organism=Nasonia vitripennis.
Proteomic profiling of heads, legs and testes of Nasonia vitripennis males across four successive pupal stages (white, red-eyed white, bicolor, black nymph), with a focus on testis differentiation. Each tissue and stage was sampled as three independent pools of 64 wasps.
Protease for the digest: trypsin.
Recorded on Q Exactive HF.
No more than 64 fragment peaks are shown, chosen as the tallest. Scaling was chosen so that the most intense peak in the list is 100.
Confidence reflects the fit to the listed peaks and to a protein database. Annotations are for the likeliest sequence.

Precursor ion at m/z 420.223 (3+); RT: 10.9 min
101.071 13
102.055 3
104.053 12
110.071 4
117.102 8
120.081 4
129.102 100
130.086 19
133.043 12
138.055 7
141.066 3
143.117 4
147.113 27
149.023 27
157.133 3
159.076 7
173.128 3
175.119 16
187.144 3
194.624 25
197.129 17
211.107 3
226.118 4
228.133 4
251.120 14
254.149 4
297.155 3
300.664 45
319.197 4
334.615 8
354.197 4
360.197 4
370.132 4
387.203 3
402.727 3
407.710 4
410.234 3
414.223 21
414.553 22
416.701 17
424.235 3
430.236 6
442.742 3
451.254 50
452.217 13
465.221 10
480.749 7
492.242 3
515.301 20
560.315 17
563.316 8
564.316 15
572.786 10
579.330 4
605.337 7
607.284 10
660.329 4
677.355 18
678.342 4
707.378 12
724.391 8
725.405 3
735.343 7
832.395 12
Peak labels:
| m/z | ion |
|---|---|
| 147.113 | y1 +K |
| 319.197 | y3 +TA |
| 607.284 | y5 +C[+57.0215]Q |
| 735.343 | y7 +GA |
| 832.395 | y8 +P |
| 416.701 | y8++ |
| 480.749 | y9++ +K |
| 129.102 | y1-H2O |
| 130.086 | y1-NH3 |
| 410.234 | b4-NH3 |
| 254.149 | b5-NH3++ |
| 564.316 | b6-NH3 |
| 101.071 | a1 |
| 414.223 | prec-H2O+++ |
| 226.118 | internal-PGA |
| 133.043 | imm(C(cam)) |
Peptide candidates: {"QGLKPGAC[+57.0215]QTAK": "secure, 99%"}
Modified residues: carbamidomethylation on C8
Theoretical neutral mass: 1257.6500 Da
Backbone bonds with an ion: 6 of 11
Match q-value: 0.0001
From protein: Dipeptidase (100113490, A0A7M7QBC7)
Organism: Nasonia vitripennis
Observed mass: 1257.647 Da
Order taken from the database: Q1-L3, G6-A7, C8-Q9, T10-A11